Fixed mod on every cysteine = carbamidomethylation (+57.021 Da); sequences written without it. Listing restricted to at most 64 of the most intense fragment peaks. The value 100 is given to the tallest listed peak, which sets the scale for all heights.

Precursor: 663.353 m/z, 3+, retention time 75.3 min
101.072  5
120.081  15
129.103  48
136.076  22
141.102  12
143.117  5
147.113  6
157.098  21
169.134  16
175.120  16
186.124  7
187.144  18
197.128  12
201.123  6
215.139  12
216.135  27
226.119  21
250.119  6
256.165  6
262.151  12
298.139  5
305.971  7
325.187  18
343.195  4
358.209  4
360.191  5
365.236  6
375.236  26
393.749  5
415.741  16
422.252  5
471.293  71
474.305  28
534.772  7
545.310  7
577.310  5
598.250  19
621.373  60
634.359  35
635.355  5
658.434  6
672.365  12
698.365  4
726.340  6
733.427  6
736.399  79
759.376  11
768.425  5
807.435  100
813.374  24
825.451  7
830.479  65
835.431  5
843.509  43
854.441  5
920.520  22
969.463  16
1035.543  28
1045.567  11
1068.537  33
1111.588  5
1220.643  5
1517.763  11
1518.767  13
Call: VGVSKPEAGQDLADFVLSR [99%]
PTMs: none
Calculated mass: 1987.0375 Da
Cleavages seen: 15 of 18
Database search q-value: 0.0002
Taxon: Clostridioides difficile
Measured neutral mass: 1987.037 Da
Residues whose order the peaks leave open: V1-G2, P6-A8
What each peak is: imm Q (101.072), imm F (120.081), a2 (129.103), b2 (157.098), y1 (175.120), int(LS) (201.123), int(SK) (216.135), b3 (256.165), y2 (262.151), int(PEA) (298.139), b4-H2O (325.187), b4 (343.195), y3-NH3 (358.209), y6-NH3^2 (360.191), y3 (375.236), b5 (471.293), y4 (474.305), b11^2 (534.772), int(PEAGQD) (598.250), y5 (621.373), y6 (736.399), y14^2 (759.376), b8 (768.425), y7 (807.435), b9 (825.451), y8 (920.520), y9 (1035.543), b11 (1068.537), y11 (1220.643), y14 (1517.763), y14 iso1 (1518.767)

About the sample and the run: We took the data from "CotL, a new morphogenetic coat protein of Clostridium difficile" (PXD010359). The sample is from Clostridioides difficile 630. Sample details: strain: 630; material: spores; extract: total spore proteins, urea 8 M. enzyme=trypsin. The instrument was Q Exactive HF, and the fragmentation method was HCD.